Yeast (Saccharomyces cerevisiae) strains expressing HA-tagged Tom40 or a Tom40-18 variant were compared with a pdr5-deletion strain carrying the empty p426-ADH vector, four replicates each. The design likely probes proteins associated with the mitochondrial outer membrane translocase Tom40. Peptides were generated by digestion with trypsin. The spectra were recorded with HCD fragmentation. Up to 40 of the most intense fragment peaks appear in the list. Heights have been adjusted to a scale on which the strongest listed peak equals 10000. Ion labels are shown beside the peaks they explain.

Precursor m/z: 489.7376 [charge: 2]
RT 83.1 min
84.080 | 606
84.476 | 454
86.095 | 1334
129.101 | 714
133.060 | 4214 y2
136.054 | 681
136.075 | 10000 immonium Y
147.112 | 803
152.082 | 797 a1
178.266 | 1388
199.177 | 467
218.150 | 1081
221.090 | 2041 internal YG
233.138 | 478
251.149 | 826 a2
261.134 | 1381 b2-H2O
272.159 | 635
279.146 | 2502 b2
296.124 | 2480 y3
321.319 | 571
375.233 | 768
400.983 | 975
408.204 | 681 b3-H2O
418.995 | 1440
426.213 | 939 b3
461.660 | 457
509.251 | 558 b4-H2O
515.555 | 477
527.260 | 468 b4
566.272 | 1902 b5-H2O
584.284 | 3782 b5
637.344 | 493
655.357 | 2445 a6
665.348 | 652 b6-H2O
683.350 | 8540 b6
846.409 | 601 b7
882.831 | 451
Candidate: [+42.0106]-HVFTGVYGG (90%)
Mods: acetylation on the N-terminus
Molecular formula: C46H63N11O13
Share of listed intensity explained: 76%
Bond coverage: 6 of 8
Measured neutral mass: 977.461 Da
Residues the ladder does not order: H1-V2